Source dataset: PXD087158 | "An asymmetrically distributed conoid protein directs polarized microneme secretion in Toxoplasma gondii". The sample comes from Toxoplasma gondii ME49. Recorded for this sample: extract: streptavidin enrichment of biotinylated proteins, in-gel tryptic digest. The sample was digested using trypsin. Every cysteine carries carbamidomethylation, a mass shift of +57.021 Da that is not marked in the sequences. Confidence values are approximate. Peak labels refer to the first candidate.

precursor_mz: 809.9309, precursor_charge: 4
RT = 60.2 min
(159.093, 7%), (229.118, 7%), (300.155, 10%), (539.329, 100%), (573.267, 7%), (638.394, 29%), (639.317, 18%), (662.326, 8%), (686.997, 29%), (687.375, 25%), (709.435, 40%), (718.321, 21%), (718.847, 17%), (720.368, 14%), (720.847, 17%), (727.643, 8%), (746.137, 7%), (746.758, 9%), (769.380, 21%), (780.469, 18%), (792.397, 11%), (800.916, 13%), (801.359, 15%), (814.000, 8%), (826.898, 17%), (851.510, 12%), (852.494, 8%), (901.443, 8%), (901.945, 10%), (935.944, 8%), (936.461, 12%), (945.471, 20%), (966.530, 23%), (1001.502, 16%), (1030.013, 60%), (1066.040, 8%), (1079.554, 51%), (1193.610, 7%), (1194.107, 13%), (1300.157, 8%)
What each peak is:
539.329 → y5
1030.013 → b22++
1079.554 → b23++
709.435 → y7
638.394 → y6
966.530 → y10
780.469 → y8
1001.502 → b21++
1194.107 → b25++ isotope
851.510 → y9
901.945 → b19++ isotope
300.155 → int(LDA)
1300.157 → b28++
901.443 → b19++
229.118 → int(LD)
1193.610 → b25++
First choice: ATDPTHAGSSPSAVRPPTASLGVLDAAAVPVAPR
Match confidence: 0.90
Calculated monoisotopic mass: 3235.6949 Da
Precursor error: -0.1 ppm
Explained intensity: 56%
Backbone bonds with an ion: 10 of 33
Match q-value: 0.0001
Source protein: Oxidoreductase, 2OG-Fe(II) oxygenase family protein (TGME49_290920, S8G8I7)
Location: 88-121
Species: Toxoplasma gondii